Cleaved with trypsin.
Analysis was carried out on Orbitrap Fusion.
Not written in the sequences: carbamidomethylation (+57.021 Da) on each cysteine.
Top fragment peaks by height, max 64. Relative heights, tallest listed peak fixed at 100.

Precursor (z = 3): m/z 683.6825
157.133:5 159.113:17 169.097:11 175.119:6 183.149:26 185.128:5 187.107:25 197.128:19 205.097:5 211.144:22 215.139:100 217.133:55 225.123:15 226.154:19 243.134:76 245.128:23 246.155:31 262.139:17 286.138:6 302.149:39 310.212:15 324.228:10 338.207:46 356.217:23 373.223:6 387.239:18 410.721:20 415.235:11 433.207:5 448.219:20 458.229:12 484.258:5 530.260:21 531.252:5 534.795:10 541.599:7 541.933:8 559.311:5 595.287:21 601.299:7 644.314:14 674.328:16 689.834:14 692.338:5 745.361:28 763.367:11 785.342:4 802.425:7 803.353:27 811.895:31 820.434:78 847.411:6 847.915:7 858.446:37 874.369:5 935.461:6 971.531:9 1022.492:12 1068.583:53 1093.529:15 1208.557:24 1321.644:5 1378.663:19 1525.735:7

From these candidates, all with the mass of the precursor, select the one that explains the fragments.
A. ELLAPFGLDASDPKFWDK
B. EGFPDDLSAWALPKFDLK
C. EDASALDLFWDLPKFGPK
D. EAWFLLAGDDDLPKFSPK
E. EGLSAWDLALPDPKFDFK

It's A: ELLAPFGLDASDPKFWDK.

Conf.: confident, 99%
Peak assignments:
  157.133 int LA-CO
  169.097 int AP
  185.128 int LA
  205.097 int FG
  215.139 a2
  217.133 int PF-CO
  225.123 b2-H2O
  226.154 int PK
  243.134 b2
  245.128 int PF
  262.139 y2
  286.138 int GLD
  302.149 int PFG
  338.207 b3-H2O
  356.217 b3
  373.223 int PKF
  410.721 y6²⁺
  415.235 int PFGL
  433.207 int FGLD
  448.219 y3
  530.260 int PFGLD
  595.287 y4
  601.299 int PFGLDA
  674.328 int PKFWD
  689.834 y12²⁺
  763.367 y13²⁺
  802.425 y6-H2O
  811.895 y14²⁺
  820.434 y6
  847.411 y15²⁺
  847.915 y15²⁺ isotope
  935.461 y7
  1022.492 y8
  1093.529 y9
  1208.557 y10
  1321.644 y11
  1378.663 y12
  1525.735 y13